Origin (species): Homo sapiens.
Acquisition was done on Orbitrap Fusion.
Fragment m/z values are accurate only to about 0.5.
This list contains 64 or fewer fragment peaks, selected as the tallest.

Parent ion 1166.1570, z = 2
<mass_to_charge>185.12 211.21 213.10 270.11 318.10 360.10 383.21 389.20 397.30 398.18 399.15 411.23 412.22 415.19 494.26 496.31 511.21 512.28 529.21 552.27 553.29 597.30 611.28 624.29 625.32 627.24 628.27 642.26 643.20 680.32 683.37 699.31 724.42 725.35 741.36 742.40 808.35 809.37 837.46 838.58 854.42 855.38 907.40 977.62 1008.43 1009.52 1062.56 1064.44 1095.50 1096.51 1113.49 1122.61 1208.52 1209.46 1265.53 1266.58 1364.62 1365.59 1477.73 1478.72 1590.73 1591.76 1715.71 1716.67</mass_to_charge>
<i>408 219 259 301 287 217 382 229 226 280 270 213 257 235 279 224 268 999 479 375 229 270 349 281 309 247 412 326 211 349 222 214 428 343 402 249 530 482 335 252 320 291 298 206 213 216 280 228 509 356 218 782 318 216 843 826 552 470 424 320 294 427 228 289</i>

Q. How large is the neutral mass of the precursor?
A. Computed: 2330.299 Da. Method: (m/z − 1.00728) × 2.

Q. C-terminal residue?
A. K, that is, lysine.

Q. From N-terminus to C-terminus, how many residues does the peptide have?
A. Residue count: 23.

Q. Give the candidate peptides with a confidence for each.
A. IDNSVLVLIVGLSTVGAGAYAYK[Label:13C(6)15N(2)], 0.99

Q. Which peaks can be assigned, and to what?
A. 318.10 -> y(2), 389.20 -> y(3), 412.22 -> b(4)-H2O, 511.21 -> b(5)-H2O, 529.21 -> b(5), 552.27 -> y(4), 624.29 -> b(6)-H2O, 625.32 -> b(6)-NH3, 642.26 -> b(6), 680.32 -> y(6), 683.37 -> y(14)²⁺, 724.42 -> b(7)-NH3, 741.36 -> b(7), 742.40 -> b(7) M+1, 808.35 -> y(8), 837.46 -> b(8)-NH3, 854.42 -> b(8), 907.40 -> y(9), 1008.43 -> y(10), 1095.50 -> y(11), 1096.51 -> y(11) M+1, 1208.52 -> y(12), 1209.46 -> y(12) M+1, 1265.53 -> y(13), 1266.58 -> y(13) M+1, 1364.62 -> y(14), 1365.59 -> y(14) M+1, 1477.73 -> y(15), 1478.72 -> y(15) M+1, 1590.73 -> y(16)

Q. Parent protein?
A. Apoptosis-inducing factor 1, mitochondrial (AIFM1, O95831), residues 64 to 86.

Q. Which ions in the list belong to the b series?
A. b5, b6, b7 and b8.

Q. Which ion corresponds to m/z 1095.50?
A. Peak m/z 1095.50 -> y(11): the last 11 residues (STVGAGAYAYK), charge 1+.